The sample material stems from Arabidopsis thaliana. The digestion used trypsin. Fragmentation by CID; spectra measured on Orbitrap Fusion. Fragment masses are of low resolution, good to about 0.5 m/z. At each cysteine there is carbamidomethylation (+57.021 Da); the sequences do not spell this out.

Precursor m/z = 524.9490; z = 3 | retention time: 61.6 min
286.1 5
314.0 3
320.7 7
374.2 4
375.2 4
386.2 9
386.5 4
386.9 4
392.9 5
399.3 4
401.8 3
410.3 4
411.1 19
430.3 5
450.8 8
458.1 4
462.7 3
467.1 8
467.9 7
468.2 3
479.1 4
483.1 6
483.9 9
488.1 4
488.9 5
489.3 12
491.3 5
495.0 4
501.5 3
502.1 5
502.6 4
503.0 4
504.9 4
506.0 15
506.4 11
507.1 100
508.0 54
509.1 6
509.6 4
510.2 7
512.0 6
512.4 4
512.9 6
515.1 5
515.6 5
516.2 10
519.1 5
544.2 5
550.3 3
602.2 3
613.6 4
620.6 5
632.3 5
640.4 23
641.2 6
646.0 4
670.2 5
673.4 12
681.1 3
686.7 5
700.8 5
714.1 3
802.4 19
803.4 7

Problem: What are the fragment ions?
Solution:
| m/z | ion |
|---|---|
| 430.3 | y4 |
| 544.2 | y5 +N |
| 673.4 | y6 +E |
| 802.4 | y7 +E |
| 286.1 | b3 +TAL |
| 399.3 | b4 +L |
| 640.4 | b6 +QI |
| 386.2 | b7++ +M |
| 450.8 | b8++ +E |
| 506.4 | b9-H2O++ |
| 641.2 | b6 iso1 |
| 803.4 | y7 iso1 |

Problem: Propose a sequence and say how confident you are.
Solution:
1. TALLQIMEENPVSK | 0.99

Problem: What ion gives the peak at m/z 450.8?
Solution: m/z 450.8, ion b8++, the first 8 residues (TALLQIME), charge 2+.

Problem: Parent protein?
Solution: DEAD-box ATP-dependent RNA helicase 50 (RH50, Q8GUG7), residues 624 to 637; it is shared, with other genes numbering 2.

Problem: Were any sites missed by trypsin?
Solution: Zero.